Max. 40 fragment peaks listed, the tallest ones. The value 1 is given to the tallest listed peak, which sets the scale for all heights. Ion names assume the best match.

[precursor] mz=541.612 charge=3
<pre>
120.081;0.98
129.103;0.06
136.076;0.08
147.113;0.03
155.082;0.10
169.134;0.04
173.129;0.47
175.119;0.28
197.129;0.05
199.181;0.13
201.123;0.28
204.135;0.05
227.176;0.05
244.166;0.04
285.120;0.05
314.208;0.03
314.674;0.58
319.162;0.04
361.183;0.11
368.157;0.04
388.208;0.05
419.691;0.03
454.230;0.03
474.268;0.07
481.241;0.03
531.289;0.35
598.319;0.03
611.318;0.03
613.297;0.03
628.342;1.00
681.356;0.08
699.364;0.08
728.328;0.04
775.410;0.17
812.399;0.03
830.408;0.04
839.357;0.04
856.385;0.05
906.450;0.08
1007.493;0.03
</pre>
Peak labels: immonium F (120.081), PG internal (155.082), a(2) (173.129), y(1) (175.119), b(2) (201.123), b(3) (314.208), y(6)(2+) (314.674), y(3) (361.183), y(7)(2+) (388.208), PGIAD internal (454.230), y(4) (474.268), y(5) (531.289), b(7)-H2O (598.319), y(6)-NH3 (611.318), y(6) (628.342), b(8)-H2O (699.364), y(7) (775.410), b(9)-H2O (830.408), y(8) (906.450), y(9) (1007.493)
ID: TVLSGGTTMFPGIADR
Certainty: very strong
Modified residues: none; Monoisotopic mass: 1621.8134 Da; Explained intensity: 83%; Cleavages seen: 10 of 15; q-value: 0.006; Cleavage: one end was not made by the enzyme

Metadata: Proteomic study of Pacific geoduck clam gonads from males and females sampled at early, middle and late reproductive stages to find protein biomarkers of the reproductive cycle. Each sample was analysed in technical triplicate. Experimental condition: organism: Panopea generosa; material: gonad. The digestion used trypsin. Mass spectrometer: Q Exactive. Fragmentation method: HCD.